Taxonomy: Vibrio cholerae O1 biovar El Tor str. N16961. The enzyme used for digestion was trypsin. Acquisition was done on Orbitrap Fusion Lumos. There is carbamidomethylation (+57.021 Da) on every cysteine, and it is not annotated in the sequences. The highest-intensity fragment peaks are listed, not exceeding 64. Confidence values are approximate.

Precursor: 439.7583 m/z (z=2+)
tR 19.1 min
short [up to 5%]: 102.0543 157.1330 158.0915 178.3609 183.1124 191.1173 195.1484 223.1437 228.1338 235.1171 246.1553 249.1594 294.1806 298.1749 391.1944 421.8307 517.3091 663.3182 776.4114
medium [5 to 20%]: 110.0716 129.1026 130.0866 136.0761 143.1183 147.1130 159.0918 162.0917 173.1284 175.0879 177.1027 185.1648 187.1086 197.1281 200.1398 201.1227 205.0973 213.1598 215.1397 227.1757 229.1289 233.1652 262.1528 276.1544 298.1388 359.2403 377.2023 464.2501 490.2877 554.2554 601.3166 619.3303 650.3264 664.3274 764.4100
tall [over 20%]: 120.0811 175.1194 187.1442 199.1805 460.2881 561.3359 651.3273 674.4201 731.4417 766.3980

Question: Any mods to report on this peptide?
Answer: No reportable modification.

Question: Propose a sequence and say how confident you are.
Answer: FGITTIAR
P(correct): 0.99

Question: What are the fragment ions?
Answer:
ion	m/z
F immonium	120.0811
y1-NH3	158.0915
y1	175.1194
a2	177.1027
internal IT-CO	187.1442
internal IT-H2O	197.1281
b2	205.0973
internal IT	215.1397
y2-NH3	229.1289
y2	246.1553
y3	359.2403
y4	460.2881
y5	561.3359
y6	674.4201
y7	731.4417
Apparently also in the isolation window: LFELTEK, charge 2, m/z 440.24; its peaks: y1 147.1130, y2 276.1544, y3 377.2023, y4 490.2877, y5 619.3303, y6 766.3980